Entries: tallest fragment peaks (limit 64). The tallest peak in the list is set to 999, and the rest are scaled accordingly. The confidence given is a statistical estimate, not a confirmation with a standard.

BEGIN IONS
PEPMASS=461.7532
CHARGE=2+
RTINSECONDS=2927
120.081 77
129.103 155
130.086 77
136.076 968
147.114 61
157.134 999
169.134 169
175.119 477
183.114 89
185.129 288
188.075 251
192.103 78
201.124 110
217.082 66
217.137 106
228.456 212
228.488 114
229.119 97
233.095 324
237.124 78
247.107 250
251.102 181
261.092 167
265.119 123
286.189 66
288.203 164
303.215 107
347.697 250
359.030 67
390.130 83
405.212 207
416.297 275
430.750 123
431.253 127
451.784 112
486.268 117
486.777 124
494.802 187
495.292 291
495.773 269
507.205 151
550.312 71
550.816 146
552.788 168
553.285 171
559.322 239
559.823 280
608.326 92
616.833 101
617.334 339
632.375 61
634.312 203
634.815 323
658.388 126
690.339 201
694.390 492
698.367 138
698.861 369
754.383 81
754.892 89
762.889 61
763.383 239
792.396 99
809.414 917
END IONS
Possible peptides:
1) IDYDRIK (prob. 0.65)
Neutral mass: 921.492 Da
Peaks accounted for: y1-H2O 129.103, y1-NH3 130.086, immonium Y 136.076, y1 147.114, a2 201.124, b2 229.119, y5++ 347.697, y6++ 405.212, y3 416.297, b4 507.205, y5 694.390, y6-NH3 792.396, y6 809.414

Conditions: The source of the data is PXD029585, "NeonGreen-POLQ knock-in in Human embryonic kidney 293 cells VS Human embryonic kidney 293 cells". Derived from Homo sapiens. Sample conditions: strain: HEK-293T; material: nuclear extract; extract: mNeonGreen-Trap immunoprecipitation. Proteins were proteolysed with trypsin. The spectra come from Orbitrap Exploris 480, and fragmentation was by HCD.